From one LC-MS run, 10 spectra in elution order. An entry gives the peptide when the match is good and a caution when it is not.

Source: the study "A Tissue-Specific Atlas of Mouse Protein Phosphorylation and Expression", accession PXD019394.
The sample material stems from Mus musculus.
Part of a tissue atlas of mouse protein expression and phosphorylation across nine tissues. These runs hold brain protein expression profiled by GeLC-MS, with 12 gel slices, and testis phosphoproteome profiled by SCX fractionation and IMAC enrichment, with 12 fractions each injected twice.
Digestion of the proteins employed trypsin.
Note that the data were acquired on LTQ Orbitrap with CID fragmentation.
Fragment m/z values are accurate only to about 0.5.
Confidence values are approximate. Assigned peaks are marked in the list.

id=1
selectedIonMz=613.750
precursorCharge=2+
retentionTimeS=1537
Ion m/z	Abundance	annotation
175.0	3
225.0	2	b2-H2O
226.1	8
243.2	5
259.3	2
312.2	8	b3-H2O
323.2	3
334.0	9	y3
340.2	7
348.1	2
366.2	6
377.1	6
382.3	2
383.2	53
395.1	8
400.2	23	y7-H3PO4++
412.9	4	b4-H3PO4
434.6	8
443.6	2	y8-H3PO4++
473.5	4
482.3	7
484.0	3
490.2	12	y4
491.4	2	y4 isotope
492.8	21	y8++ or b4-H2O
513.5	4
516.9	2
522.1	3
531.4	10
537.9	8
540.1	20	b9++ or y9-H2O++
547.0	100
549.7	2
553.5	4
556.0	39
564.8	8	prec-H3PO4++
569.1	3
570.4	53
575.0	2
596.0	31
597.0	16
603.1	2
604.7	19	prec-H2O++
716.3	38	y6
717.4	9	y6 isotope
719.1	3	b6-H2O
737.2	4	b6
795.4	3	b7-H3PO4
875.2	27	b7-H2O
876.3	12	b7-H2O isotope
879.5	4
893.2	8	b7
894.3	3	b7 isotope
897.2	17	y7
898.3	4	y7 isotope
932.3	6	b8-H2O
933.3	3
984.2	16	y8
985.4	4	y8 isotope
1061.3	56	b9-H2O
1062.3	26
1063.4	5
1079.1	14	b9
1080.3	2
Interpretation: ELST[+79.9663]PERGEE
Match confidence: 98%
Alternative assignments: nothing close

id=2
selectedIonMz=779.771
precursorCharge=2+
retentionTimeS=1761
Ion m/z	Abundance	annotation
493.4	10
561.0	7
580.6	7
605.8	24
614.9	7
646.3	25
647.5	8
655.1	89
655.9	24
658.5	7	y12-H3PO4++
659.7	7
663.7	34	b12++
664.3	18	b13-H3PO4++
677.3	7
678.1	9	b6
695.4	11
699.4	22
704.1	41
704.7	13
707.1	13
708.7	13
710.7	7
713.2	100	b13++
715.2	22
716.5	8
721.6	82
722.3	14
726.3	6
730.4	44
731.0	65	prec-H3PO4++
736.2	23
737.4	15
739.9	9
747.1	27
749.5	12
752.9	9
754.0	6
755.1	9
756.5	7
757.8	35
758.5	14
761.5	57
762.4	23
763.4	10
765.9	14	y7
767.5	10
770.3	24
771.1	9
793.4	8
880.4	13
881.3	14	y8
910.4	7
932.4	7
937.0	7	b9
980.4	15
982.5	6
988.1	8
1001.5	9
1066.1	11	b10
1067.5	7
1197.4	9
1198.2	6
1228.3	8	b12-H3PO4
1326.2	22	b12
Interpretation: GSS[+79.9663]QHTDSGEMEVD
Match confidence: 70%
Alternative assignments: GS[+79.9663]SQHTDSGEMEVD (30%)

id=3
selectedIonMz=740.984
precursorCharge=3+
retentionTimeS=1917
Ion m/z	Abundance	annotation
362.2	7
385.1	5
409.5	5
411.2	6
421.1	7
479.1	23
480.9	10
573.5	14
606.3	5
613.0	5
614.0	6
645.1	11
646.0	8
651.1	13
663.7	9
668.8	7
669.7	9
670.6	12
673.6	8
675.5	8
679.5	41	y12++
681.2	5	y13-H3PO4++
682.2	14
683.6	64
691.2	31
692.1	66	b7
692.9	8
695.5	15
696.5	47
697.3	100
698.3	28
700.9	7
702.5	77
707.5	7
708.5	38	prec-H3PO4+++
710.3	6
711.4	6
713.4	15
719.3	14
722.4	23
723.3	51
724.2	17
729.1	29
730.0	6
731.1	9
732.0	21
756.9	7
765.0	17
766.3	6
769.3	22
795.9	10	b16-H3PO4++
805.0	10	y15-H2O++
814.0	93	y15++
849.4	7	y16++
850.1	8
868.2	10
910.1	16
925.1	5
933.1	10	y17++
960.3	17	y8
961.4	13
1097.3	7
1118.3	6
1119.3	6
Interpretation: DGPSS[+79.9663]APATPTKAPYS[+79.9663]PTTSK
Match confidence: 35%
Alternative assignments: DGPS[+79.9663]SAPATPTKAPYS[+79.9663]PTTSK (20%); DGPSS[+79.9663]APATPTKAPYSPTTS[+79.9663]K (15%); DGPS[+79.9663]SAPATPTKAPYSPTTS[+79.9663]K (5%)

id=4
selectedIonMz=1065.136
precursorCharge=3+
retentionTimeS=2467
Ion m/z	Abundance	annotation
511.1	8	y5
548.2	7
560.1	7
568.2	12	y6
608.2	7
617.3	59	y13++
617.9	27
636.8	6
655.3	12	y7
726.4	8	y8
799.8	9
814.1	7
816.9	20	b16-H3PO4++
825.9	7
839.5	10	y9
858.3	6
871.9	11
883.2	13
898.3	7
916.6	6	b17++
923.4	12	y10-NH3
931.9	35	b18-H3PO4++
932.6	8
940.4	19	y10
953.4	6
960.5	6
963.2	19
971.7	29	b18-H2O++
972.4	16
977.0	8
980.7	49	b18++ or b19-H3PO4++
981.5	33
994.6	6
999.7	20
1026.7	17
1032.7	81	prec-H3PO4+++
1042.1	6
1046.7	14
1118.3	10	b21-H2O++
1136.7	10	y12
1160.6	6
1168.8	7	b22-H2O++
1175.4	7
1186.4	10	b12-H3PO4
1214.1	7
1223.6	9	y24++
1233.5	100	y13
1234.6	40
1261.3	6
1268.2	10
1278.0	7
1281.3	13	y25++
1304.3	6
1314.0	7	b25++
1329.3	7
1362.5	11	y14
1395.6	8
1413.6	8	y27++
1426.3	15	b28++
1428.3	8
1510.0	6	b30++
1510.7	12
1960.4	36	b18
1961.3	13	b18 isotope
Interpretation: AEPAS[+79.9663]PDS[+79.9663]PKGSSETETEPPVTLASGPAPAR
Match confidence: 50%
Alternative assignments: AEPAS[+79.9663]PDSPKGS[+79.9663]SETETEPPVTLASGPAPAR (15%); AEPAS[+79.9663]PDSPKGSS[+79.9663]ETETEPPVTLASGPAPAR (15%); AEPAS[+79.9663]PDSPKGSSET[+79.9663]ETEPPVTLASGPAPAR (10%)

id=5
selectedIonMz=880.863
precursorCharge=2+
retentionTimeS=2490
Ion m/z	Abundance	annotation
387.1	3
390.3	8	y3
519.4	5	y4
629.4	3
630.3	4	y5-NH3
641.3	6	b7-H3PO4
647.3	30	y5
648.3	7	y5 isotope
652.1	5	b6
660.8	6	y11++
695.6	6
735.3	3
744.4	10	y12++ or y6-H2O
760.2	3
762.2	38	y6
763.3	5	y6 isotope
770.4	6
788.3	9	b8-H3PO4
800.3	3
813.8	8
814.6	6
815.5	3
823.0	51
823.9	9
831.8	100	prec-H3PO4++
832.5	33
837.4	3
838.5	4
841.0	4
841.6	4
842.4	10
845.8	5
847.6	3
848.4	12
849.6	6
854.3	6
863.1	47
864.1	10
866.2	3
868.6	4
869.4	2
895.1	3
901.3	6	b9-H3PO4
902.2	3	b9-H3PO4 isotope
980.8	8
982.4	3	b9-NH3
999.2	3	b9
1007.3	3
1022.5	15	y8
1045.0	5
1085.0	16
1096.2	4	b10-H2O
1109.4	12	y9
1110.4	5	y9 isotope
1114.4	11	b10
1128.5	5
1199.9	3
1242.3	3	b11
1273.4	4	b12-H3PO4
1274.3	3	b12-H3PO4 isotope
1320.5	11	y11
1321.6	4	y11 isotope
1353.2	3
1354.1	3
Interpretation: GSES[+79.9663]PNSFLDQESQR
Match confidence: 98%
Alternative assignments: nothing close

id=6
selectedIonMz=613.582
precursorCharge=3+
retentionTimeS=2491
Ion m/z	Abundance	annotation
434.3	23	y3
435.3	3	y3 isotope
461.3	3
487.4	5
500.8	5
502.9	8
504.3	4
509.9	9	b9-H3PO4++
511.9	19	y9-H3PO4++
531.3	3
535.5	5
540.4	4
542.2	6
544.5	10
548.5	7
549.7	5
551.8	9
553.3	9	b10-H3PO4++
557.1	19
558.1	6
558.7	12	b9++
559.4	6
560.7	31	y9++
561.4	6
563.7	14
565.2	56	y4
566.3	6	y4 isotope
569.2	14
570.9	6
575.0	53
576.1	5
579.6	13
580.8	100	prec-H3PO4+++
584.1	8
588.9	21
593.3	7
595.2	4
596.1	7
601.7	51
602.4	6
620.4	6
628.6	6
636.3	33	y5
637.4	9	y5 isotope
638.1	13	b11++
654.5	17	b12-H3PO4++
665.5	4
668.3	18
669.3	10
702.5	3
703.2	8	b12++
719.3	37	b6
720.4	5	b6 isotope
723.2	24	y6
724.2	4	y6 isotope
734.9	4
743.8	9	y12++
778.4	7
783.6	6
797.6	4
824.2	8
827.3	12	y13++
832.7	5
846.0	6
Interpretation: GQS[+79.9663]PRIS[+79.9663]ETSAMC[+57.0215]VR
Match confidence: 85%
Alternative assignments: GQS[+79.9663]PRISET[+79.9663]SAMC[+57.0215]VR (10%)

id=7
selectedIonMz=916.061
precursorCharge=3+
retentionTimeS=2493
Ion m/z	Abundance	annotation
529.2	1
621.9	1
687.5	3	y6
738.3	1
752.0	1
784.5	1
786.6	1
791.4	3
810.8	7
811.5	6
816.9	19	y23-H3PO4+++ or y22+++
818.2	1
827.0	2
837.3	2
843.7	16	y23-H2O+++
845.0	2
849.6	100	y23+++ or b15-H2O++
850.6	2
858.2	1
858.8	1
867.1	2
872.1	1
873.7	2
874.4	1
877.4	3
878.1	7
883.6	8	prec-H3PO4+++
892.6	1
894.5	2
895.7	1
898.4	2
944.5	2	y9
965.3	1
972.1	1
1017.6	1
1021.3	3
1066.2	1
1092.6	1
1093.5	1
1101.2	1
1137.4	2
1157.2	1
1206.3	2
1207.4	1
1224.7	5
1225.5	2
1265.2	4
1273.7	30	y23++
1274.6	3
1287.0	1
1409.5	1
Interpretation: TVPC[+57.0215]SS[+79.9663]PREAGDS[+79.9663]PNSASVEAALQR
Match confidence: 70%
Alternative assignments: TVPC[+57.0215]S[+79.9663]SPREAGDS[+79.9663]PNSASVEAALQR (10%); TVPC[+57.0215]SS[+79.9663]PREAGDSPNS[+79.9663]ASVEAALQR (5%)

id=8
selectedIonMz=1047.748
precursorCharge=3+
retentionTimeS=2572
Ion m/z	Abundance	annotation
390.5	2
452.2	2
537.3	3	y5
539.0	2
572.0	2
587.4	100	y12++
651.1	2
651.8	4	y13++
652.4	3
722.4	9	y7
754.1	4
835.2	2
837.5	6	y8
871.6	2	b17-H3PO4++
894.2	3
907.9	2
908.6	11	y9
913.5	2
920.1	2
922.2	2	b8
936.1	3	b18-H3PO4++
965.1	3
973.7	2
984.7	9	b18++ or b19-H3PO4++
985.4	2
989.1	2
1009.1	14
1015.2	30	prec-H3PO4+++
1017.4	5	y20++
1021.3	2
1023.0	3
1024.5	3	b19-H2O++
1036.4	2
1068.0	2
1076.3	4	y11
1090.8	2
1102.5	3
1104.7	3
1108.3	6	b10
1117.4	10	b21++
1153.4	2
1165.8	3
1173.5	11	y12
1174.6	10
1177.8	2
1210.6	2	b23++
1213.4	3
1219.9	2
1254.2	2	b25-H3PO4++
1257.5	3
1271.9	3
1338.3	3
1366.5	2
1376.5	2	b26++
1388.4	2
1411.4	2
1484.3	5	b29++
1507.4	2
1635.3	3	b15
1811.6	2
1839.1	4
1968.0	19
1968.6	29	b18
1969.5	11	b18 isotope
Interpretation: NYAGEEEEEGSGS[+79.9663]SEGFEPPAADGQFSGAR
Match confidence: 35%
Alternative assignments: NYAGEEEEEGSGSS[+79.9663]EGFEPPAADGQFSGAR (25%); NYAGEEEEEGS[+79.9663]GSSEGFEPPAADGQFSGAR (25%)

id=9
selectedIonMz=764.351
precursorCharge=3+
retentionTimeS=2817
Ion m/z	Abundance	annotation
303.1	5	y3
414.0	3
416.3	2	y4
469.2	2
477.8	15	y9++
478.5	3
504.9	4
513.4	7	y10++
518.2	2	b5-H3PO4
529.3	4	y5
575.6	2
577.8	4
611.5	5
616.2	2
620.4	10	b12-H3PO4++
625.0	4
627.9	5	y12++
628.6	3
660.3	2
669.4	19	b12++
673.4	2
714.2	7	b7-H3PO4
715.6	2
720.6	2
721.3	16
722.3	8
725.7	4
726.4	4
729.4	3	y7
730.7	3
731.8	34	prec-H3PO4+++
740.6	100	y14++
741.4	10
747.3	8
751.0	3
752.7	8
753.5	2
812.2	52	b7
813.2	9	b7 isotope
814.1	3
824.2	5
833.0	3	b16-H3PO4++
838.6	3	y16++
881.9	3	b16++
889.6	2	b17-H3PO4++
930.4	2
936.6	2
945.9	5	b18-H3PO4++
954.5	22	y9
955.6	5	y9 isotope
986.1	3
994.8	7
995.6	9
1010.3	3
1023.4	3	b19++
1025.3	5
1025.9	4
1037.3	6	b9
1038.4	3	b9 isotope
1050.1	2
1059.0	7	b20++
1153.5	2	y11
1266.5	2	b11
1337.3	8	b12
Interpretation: HS[+79.9663]SGS[+79.9663]PVPQTQAPQSLLLGAR
Match confidence: 45%
Alternative assignments: HSS[+79.9663]GS[+79.9663]PVPQTQAPQSLLLGAR (40%)

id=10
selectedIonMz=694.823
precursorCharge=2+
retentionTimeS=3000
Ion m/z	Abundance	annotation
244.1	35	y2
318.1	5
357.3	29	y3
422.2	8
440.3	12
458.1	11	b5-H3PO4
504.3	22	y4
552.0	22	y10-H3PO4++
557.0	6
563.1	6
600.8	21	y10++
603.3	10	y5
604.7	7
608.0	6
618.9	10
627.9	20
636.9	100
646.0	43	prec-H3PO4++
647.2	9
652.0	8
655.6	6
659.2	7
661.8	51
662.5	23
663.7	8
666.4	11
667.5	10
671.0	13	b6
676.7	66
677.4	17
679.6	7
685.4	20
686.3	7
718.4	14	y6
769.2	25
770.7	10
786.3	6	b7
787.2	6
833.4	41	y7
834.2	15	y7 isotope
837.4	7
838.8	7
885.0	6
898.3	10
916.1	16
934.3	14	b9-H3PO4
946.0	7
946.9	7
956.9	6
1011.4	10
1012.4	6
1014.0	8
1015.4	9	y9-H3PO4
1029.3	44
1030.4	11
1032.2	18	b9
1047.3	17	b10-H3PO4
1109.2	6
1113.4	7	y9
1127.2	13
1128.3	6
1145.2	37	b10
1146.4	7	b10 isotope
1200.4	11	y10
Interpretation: TSSS[+79.9663]LDDVFLPK
Match confidence: 75%
Alternative assignments: TSS[+79.9663]SLDDVFLPK (25%)